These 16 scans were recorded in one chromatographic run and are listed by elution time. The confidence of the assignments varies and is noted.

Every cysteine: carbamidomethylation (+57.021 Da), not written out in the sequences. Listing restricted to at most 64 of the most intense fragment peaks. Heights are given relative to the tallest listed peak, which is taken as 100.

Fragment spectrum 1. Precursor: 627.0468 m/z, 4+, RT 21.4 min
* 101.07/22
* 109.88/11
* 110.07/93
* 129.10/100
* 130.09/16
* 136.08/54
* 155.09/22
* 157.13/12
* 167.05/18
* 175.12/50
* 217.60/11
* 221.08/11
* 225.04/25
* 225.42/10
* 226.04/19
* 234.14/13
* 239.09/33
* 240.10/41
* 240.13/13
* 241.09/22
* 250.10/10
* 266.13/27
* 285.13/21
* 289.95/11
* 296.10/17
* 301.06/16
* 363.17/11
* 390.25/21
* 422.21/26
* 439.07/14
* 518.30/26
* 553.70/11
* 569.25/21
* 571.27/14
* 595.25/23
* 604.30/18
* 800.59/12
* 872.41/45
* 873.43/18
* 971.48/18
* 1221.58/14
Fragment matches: y(1) +R = 175.12 | y(3) +SK = 390.25 | y(4) +Q = 518.30 | y(6)^3+ +EA = 240.13 | y(8) +GD[Dehydrated] = 872.41 | y(9) +V = 971.48 | y(11) +SY = 1221.58 | b(2) +HQ = 266.13 | b(4) +GV = 422.21 | b(5) +M[Oxidation] = 569.25 | b(5)^2+ = 285.13 | b(7)^2+ +VG = 363.17 | immonium Q = 101.07 | immonium H = 110.07 | immonium Y = 136.08
Call: HQGVM[Oxidation]VGMGQKDSYVGD[Dehydrated]EAQSKR (moderate, 70%); or HQGVM[Oxidation]VGMGQKDSYVGDE[Dehydrated]AQSKR (very weak, 15%)

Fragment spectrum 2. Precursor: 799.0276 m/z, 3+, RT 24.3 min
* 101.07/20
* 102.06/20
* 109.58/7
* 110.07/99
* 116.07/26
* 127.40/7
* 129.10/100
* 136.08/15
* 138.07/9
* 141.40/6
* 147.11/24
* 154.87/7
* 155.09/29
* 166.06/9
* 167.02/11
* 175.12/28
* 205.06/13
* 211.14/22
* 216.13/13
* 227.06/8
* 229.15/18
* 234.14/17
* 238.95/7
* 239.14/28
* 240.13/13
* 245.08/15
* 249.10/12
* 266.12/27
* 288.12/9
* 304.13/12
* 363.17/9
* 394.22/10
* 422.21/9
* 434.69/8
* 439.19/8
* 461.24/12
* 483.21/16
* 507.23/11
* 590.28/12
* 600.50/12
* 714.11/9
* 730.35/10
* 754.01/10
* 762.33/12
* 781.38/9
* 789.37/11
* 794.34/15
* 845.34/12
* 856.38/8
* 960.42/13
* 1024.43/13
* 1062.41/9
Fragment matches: none made
Call: unknown

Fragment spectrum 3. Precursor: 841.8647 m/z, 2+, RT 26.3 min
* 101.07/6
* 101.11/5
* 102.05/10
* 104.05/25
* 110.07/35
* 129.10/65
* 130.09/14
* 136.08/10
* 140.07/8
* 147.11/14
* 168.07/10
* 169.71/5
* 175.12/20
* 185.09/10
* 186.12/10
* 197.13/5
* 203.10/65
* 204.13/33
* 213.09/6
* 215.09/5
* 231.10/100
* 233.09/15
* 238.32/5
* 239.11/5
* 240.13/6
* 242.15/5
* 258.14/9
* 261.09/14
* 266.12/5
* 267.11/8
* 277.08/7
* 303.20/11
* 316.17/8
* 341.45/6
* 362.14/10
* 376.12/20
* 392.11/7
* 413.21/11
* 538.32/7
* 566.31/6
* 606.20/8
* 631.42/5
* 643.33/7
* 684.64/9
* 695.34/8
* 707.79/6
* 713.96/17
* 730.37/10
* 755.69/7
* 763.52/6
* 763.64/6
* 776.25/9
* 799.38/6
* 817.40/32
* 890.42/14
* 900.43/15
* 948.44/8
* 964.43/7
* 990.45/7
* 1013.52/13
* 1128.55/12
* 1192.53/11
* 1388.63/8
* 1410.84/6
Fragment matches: y(1) +K = 147.11 | y(2) +G = 204.13 | y(3) +V = 303.20 | y(6) +KD[Dehydrated]D = 643.33 | y(7) +S = 730.37 | y(8) +S = 817.40 | y(9) +M[Oxidation] = 964.43 | b(2) +TE = 231.10 | b(3) +M = 362.14 | b(5) +ED = 606.20 | y(1)-H2O = 129.10 | y(1)-NH3 = 130.09 | y(2)-H2O = 186.12 | y(8)-H2O = 799.38 | y(9)-CH4SO = 900.43 | y(10)-CH4SO = 1013.52 | y(11)-CH4SO = 1128.55 | y(13)-CH4SO = 1388.63 | b(2)-H2O = 213.09 | a(2) = 203.10 | EM-CO internal = 233.09 | EM internal = 261.09 | MED internal = 376.12 | immonium K = 101.11 | immonium E = 102.05 | immonium M = 104.05
Call: TEMEDLM[Oxidation]SSKD[Dehydrated]DVGK (weak, 40%); or TEMEDLM[Oxidation]SSKDD[Dehydrated]VGK (weak, 40%)

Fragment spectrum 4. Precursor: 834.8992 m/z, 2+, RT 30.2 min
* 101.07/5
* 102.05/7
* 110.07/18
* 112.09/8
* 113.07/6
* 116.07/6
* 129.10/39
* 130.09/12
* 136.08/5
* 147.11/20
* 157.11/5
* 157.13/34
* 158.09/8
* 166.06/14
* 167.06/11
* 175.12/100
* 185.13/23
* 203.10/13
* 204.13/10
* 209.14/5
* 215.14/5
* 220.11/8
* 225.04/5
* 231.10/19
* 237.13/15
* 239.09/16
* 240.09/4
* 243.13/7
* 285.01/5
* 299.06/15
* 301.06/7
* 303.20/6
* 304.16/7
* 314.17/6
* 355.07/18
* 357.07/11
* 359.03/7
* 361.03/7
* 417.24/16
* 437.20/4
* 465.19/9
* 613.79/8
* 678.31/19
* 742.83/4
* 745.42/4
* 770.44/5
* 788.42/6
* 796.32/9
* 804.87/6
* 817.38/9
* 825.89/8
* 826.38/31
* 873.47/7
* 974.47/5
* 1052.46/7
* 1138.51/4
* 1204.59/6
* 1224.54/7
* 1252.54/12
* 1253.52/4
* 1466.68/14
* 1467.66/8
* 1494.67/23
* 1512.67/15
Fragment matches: y(1) +R = 175.12 | y(2) +E = 304.16 | y(3) +L = 417.24 | y(6) +KAE = 745.42 | y(7) +Q = 873.47 | y(10) +AME = 1204.59 | y(11)^2+ +E[Cation:Na] = 678.31 | y(12)^2+ +E = 742.83 | b(2) +AL = 185.13 | b(3) +E = 314.17 | b(4) +E[Cation:Na] = 465.19 | b(7) +AME = 796.32 | b(9) +QK = 1052.46 | b(11) +AE = 1252.54 | b(13) +LE = 1494.67 | y(1)-H2O = 157.11 | y(1)-NH3 = 158.09 | y(12)-H2O = 1466.68 | y(12)-NH3 = 1467.66 | a(2) = 157.13 | a(4) = 437.20 | a(11) = 1224.54 | parent-H2O^2+ = 825.89 | parent-NH3^2+ = 826.38 | LE-CO internal = 215.14 | LE internal = 243.13 | immonium Q = 101.07 | immonium E = 102.05 | immonium R-NH3 = 112.09
Call: ALEEAMEQKAELER and a sodium ion in place of a proton (+21.982 Da), position not fixed by the fragments (strong, 90%)

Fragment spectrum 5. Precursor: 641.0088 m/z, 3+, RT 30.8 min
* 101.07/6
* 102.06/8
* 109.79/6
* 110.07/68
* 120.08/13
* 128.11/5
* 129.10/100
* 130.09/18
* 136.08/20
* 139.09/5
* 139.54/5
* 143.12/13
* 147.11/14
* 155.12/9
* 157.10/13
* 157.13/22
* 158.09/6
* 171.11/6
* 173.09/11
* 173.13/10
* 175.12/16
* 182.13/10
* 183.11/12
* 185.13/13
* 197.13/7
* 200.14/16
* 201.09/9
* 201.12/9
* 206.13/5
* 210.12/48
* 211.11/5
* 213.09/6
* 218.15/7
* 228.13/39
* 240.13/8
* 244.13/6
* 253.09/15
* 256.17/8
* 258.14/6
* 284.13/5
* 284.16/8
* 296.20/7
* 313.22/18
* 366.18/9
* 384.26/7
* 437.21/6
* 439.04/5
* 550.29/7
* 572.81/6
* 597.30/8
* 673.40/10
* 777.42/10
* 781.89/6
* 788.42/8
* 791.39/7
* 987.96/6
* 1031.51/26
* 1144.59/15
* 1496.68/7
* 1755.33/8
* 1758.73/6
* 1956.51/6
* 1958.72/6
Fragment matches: none made
Call: no peptide assigned

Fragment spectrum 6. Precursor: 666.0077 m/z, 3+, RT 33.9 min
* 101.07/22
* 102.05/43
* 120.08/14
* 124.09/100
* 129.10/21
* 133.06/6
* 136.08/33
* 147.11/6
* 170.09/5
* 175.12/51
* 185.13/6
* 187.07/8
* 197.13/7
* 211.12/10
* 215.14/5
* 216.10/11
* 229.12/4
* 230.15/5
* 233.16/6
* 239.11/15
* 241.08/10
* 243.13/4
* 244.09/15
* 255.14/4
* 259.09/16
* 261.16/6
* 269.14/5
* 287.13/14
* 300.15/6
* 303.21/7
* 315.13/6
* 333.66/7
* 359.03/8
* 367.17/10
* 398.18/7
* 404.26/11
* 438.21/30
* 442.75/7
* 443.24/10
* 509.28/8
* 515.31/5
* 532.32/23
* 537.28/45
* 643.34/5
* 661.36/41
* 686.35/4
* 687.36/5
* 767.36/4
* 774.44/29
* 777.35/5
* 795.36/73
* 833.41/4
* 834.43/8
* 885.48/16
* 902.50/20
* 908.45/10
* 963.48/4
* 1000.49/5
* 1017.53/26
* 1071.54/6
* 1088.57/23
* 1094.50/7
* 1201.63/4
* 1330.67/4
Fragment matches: none made
Call: no peptide assigned

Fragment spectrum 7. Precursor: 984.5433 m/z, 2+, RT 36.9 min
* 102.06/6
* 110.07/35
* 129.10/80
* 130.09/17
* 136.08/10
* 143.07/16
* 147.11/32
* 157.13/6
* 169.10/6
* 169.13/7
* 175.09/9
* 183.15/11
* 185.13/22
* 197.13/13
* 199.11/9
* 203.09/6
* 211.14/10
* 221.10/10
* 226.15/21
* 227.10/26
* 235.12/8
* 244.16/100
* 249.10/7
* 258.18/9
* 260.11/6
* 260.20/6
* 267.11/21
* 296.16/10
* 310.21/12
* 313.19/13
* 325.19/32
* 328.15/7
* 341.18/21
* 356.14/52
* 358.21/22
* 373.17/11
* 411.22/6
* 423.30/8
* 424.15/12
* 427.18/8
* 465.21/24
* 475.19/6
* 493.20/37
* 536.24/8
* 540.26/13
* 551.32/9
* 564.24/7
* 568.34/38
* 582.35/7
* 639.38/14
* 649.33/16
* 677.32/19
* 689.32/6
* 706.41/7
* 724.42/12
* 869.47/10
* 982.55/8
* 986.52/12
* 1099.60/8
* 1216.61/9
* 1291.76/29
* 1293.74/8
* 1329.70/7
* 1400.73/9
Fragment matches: y(1) +K = 147.11 | y(2) +P = 244.16 | y(3) +N = 358.21 | y(5) +PL = 568.34 | y(6) +A = 639.38 | y(8) +TE = 869.47 | y(9) +L = 982.55 | y(12) +PVL = 1291.76 | b(4) = 411.22 | b(5) +E = 540.26 | b(6) +H = 677.32 | b(9) +PVL = 986.52 | b(12) +LTE = 1329.70 | b(13) +A = 1400.73 | y(1)-H2O = 129.10 | y(1)-NH3 = 130.09 | y(2)-H2O = 226.15 | y(3)-NH3 = 341.18 | y(5)-NH3 = 551.32 | a(6) = 649.33 | PVL internal = 310.21 | PLN internal = 325.19 | PVLL internal = 423.30 | immonium E = 102.06 | immonium H = 110.07
Call: VAPE[Methyl]EHPVLLTEAPLNPK (weak, 40%)

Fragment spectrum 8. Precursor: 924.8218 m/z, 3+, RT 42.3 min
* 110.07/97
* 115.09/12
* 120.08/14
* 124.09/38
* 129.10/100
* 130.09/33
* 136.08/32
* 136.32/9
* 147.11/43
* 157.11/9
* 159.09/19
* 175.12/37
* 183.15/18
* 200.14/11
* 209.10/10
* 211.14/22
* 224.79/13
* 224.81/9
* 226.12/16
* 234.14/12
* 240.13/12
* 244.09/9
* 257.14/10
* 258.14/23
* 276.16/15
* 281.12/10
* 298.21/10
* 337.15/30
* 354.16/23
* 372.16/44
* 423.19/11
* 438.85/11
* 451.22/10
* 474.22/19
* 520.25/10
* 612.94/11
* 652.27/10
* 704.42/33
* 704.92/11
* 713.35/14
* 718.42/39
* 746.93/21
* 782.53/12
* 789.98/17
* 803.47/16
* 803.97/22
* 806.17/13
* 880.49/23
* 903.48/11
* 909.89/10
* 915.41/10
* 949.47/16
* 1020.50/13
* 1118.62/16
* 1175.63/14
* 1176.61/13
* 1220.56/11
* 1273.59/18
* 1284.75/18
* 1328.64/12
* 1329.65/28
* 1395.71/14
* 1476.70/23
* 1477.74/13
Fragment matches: y(1) +K = 147.11 | y(2) +E = 276.16 | y(3) +M[Oxidation] = 423.19 | b(7) = 782.53 | b(12)^2+ = 718.42 | b(13)^2+ +G = 746.93 | b(14)^2+ +I = 803.47 | b(20)^2+ = 1175.63 | y(1)-H2O = 129.10 | y(1)-NH3 = 130.09 | y(2)-H2O = 258.14 | y(4)-CH4SO = 474.22 | parent-CH4SO^3+ = 903.48 | immonium H = 110.07 | immonium Y = 136.08 | immonium W = 159.09 | b(14)^2+ iso1 = 803.97
Call: RGILTLKYPIE[Methyl]HGIITNWDDM[Oxidation]EK (very weak, 30%)

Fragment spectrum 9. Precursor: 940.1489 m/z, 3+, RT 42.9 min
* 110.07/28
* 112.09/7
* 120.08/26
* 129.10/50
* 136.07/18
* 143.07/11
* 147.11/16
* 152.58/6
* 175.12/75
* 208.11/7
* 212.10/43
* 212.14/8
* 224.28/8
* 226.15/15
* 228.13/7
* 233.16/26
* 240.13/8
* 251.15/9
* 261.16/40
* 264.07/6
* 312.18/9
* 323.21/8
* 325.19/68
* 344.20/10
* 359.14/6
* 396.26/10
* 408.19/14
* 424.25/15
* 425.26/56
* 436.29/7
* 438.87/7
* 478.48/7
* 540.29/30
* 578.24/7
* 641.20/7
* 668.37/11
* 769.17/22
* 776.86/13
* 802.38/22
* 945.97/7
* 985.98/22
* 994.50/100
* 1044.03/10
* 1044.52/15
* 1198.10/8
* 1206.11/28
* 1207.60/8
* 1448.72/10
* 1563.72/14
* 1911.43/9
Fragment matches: y(1) +R = 175.12 | y(2) +H = 312.18 | y(3) +I = 425.26 | y(4) +D = 540.29 | y(6) +FD = 802.38 | y(13)^2+ = 776.86 | y(16)^2+ +PKI = 945.97 | y(17)^2+ +P = 994.50 | y(18)^2+ +V = 1044.03 | y(21)^2+ +PNL = 1206.11 | b(2) +LF = 261.16 | b(3) +M[Oxidation] = 408.19 | y(17)-NH3^2+ = 985.98 | b(3)-CH4SO = 344.20 | b(6)-CH4SO = 668.37 | a(2) = 233.16 | PN internal = 212.10 | PK internal = 226.15 | NL internal = 228.13 | IH internal = 251.15 | PPK internal = 323.21 | PNL internal = 325.19 | M[Oxidation]PN internal = 359.14 | PNLV internal = 424.25 | immonium H = 110.07 | immonium R-NH3 = 112.09 | immonium F = 120.08
Call: LFM[Oxidation]PNLVPPKIPDGERVD[Dehydrated]FDDIHR (very weak, 15%); or LFM[Oxidation]PNLVPPKIPD[Dehydrated]GERVDFDDIHR (very weak, 15%)

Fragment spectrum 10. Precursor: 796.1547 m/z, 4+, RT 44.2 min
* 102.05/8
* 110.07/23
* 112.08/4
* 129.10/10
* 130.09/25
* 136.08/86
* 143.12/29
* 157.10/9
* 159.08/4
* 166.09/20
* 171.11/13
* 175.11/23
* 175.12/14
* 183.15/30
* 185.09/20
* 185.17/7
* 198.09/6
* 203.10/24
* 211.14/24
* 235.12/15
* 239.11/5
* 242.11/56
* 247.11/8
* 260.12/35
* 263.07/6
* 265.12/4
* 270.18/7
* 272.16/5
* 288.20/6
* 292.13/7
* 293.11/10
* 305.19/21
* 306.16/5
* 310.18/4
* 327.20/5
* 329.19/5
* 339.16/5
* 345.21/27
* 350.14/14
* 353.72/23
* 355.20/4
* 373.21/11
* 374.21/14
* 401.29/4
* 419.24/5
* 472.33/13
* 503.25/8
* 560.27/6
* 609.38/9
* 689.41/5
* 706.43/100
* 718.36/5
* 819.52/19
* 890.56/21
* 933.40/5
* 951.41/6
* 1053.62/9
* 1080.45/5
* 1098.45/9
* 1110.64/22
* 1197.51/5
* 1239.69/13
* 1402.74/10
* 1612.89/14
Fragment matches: none made
Call: no peptide assigned

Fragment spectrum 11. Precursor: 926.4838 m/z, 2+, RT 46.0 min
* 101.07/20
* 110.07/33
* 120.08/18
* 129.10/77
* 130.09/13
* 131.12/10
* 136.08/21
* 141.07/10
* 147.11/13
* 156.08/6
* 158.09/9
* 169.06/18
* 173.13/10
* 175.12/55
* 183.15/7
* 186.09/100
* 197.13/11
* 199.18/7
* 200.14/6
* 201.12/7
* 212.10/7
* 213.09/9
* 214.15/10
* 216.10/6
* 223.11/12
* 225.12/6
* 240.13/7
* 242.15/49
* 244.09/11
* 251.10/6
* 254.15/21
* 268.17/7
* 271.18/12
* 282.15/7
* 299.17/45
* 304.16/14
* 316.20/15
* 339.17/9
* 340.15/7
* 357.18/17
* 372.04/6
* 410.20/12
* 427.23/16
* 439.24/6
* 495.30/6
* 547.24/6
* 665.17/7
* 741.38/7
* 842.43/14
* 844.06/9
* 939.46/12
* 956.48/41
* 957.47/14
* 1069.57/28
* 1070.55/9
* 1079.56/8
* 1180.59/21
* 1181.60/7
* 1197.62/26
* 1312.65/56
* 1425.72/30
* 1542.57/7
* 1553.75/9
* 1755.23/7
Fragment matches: y(1) +R = 175.12 | y(2) +E = 304.16 | y(6) = 741.38 | y(7) +T = 842.43 | y(8) +N = 956.48 | y(9) +I = 1069.57 | y(10) +Q = 1197.62 | y(11) +D = 1312.65 | y(12) +I = 1425.72 | b(2) +AN = 186.09 | b(3) +L = 299.17 | b(4) +Q = 427.23 | y(10)-NH3 = 1180.59 | b(2)-NH3 = 169.06 | b(3)-NH3 = 282.15 | b(4)-NH3 = 410.20 | a(2) = 158.09 | a(3) = 271.18 | LQ-CO internal = 214.15 | NT internal = 216.10 | LQ internal = 242.15 | DQ internal = 244.09 | QID internal = 357.18 | immonium Q = 101.07
Call: ANLQIDQINTD[Dehydrated]LNLER (moderate, 80%)

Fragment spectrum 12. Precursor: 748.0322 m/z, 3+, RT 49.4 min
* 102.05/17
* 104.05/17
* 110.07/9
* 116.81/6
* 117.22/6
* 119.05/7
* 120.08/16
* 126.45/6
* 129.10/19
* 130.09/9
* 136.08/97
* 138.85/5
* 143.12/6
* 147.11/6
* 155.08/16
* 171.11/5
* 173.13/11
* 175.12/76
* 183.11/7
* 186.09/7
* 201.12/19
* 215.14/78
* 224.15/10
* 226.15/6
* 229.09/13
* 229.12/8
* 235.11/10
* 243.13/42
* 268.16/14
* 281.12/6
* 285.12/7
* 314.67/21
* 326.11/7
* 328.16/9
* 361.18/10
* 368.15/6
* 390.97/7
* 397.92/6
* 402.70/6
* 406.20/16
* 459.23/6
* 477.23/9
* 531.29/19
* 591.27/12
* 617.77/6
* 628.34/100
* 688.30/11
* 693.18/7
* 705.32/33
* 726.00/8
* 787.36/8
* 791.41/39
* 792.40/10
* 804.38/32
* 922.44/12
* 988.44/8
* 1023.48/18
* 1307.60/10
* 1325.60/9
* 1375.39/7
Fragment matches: none made
Call: no reliable match

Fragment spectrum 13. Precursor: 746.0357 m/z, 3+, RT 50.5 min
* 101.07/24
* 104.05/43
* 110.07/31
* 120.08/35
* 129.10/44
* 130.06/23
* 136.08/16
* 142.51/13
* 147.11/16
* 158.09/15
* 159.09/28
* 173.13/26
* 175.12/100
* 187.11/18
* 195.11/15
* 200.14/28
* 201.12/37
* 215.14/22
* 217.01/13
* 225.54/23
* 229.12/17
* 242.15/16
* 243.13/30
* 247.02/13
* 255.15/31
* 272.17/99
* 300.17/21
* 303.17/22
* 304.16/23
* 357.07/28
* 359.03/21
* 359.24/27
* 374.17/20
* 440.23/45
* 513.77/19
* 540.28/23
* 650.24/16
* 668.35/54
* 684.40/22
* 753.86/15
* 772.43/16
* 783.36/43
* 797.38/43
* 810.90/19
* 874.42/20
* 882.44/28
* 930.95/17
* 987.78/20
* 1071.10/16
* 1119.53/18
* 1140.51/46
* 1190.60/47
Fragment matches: y(1) +R = 175.12 | y(2) +Q = 303.17 | y(3) +H = 440.23 | y(6) +DLD = 783.36 | y(7) +V = 882.44 | b(4) = 540.28 | b(5) +Q = 668.35 | b(6) +E = 797.38 | b(9) +LDD = 1140.51 | y(1)-NH3 = 158.09 | immonium Q = 101.07 | immonium H = 110.07
Call: [Formyl]-NRLQQELDDLTVDLDHQR (moderate, 75%)

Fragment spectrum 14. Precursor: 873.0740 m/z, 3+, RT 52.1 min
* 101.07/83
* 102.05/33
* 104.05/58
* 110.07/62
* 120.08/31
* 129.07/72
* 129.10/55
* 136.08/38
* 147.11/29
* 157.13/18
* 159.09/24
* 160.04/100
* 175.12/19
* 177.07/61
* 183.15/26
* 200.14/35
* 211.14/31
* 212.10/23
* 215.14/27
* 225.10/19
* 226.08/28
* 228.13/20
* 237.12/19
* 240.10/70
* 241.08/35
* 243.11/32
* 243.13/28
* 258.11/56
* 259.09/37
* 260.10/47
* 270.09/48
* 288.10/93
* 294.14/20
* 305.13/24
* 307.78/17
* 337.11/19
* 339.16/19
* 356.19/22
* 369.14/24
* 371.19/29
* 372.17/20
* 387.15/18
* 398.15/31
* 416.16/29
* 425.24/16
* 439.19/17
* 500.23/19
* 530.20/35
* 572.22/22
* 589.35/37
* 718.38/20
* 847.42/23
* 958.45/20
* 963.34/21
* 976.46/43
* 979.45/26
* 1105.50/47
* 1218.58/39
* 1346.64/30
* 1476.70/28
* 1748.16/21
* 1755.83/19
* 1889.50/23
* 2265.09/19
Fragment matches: y(1) +K = 147.11 | y(5) = 589.35 | y(6) +E = 718.38 | y(7) +E = 847.42 | y(8) +E = 976.46 | y(9) +E = 1105.50 | y(10) +L = 1218.58 | y(11) +Q = 1346.64 | b(1) +[Formyl]-M = 160.04 | b(2) +Q = 288.10 | b(3) +Q = 416.16 | b(4) +N = 530.20 | y(1)-H2O = 129.10 | y(8)-H2O = 958.45 | y(16)-NH3^2+ = 979.45 | b(2)-H2O = 270.09 | b(3)-H2O = 398.15 | a(2) = 260.10 | QNI internal = 356.19 | EEQ-H2O internal = 369.14 | IQE internal = 371.19 | ELE internal = 372.17 | EEQ internal = 387.15 | QELE internal = 500.23 | immonium Q = 101.07 | immonium E = 102.05 | immonium M = 104.05
Call: [Formyl]-MQQNIQELEEQLEEEESARQK (strong, 90%)

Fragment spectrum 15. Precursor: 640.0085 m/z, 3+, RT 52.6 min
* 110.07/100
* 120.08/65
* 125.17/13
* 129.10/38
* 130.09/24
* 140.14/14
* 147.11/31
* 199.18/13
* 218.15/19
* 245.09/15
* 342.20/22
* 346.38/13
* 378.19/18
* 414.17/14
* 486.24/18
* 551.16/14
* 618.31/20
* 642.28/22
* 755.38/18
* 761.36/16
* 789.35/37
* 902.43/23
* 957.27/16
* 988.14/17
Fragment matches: none made
Call: unknown

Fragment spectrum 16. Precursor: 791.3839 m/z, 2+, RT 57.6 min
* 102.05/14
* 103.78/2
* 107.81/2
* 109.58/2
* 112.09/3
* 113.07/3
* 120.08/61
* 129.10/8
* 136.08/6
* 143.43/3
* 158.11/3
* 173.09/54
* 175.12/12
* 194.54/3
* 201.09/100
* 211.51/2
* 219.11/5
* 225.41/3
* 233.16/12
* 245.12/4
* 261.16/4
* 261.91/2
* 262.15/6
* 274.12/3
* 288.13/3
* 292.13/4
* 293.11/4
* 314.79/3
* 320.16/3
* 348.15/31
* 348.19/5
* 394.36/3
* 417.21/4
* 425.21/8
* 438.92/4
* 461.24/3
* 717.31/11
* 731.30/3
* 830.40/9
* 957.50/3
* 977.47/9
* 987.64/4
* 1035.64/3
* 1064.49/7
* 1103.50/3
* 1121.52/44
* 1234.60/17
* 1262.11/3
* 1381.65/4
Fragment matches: none made
Call: unknown

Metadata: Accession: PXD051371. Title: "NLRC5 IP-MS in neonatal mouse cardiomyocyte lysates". Origin (species): Mus musculus. Neonatal mouse cardiomyocyte lysates were immunoprecipitated with an anti-NLRC5 antibody or control IgG to identify NLRC5-interacting proteins. Runs appear to come from two cell conditions, likely a negative control and NLRC5 overexpression. The proteins had been digested by trypsin. The measurements used Q Exactive HF as the mass spectrometer and HCD for fragmentation.